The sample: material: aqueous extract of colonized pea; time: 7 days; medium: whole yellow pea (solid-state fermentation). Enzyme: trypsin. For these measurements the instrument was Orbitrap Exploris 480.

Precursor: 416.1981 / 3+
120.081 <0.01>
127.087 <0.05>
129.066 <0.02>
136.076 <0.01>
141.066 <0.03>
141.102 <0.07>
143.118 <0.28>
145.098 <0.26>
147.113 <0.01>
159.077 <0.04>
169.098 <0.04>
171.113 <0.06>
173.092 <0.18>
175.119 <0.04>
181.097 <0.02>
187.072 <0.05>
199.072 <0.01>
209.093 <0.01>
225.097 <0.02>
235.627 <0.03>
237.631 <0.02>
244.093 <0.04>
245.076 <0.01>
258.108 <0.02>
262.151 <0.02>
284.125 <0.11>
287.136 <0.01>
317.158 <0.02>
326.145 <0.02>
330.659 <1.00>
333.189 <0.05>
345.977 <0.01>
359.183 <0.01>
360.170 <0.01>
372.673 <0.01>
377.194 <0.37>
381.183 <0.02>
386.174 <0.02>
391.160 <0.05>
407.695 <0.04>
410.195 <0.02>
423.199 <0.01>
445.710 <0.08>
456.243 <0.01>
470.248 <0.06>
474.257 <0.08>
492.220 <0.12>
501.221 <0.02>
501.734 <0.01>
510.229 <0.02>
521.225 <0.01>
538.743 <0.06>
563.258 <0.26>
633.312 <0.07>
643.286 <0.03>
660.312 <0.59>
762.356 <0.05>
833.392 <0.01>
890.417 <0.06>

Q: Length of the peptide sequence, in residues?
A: Length: 12 residues.

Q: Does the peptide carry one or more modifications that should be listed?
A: No, nothing to report.

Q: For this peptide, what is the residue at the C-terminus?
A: Arginine, symbol R.

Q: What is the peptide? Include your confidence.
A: {"GLGEGAEYHASR": "99%"}

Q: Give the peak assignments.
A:
175.119 → y1
262.151 → y2
333.189 → y3
470.248 → y4
235.627 → y4(2+)
633.312 → y5
317.158 → y5(2+)
762.356 → y6
833.392 → y7
890.417 → y8
445.710 → y8(2+)
510.229 → y9(2+)
538.743 → y10(2+)
171.113 → b2
372.673 → y6-H2O(2+)
501.221 → y9-H2O(2+)
143.118 → a2
410.195 → p-H2O(3+)
244.093 → internal GEG
258.108 → internal EGA
136.076 → Y immonium

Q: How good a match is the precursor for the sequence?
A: theoretical_mz=416.1985; error=-1.1 ppm.

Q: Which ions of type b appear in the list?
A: b2.

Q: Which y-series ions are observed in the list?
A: y1, y2, y3, y4, y5, y6, y7, y8, y9 and y10.

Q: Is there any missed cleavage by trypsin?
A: There are none.